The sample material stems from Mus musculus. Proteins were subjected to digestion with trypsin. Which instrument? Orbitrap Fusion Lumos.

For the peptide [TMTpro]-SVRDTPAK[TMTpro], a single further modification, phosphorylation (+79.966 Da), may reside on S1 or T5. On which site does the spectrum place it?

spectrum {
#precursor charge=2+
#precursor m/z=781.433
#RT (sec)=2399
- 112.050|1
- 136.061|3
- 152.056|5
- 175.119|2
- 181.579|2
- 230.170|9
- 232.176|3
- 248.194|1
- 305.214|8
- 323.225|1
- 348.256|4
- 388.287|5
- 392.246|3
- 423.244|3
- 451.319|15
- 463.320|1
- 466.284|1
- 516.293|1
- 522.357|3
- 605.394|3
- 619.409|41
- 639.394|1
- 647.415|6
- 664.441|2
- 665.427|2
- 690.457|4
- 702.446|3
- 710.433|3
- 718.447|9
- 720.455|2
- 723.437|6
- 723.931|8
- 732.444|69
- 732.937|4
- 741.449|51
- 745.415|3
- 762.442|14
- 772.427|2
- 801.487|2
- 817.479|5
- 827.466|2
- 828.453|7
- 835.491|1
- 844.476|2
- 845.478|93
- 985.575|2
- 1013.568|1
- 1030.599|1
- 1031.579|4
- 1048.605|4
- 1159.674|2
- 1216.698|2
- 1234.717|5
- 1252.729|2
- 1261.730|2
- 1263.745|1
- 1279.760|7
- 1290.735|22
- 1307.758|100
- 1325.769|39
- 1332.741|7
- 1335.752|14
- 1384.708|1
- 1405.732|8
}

Modification site T5, peptide [TMTpro]-SVRDT[Phospho]PAK[TMTpro]. Compatible with b(1) at 392.246, b(3) at 647.415 and b(4) at 762.442: T5. Not compatible: S1.

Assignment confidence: 0.99
Peak labels: 845.478 [b(5)-H3PO4], 732.444 [p-H3PO4 2+], 619.409 [y(3)], 451.319 [y(1)], 762.442 [b(4)], 305.214 [tag ion], 647.415 [b(3)], 817.479 [y(5)-H3PO4], 423.244 [b(5)-H3PO4 2+], 702.446 [y(4)-H3PO4], 392.246 [b(1)], 745.415 [b(4)-NH3], 522.357 [y(2)], 772.427 [p-H2O 2+], 1013.568 [b(7)-H3PO4], 463.320 [a(2)]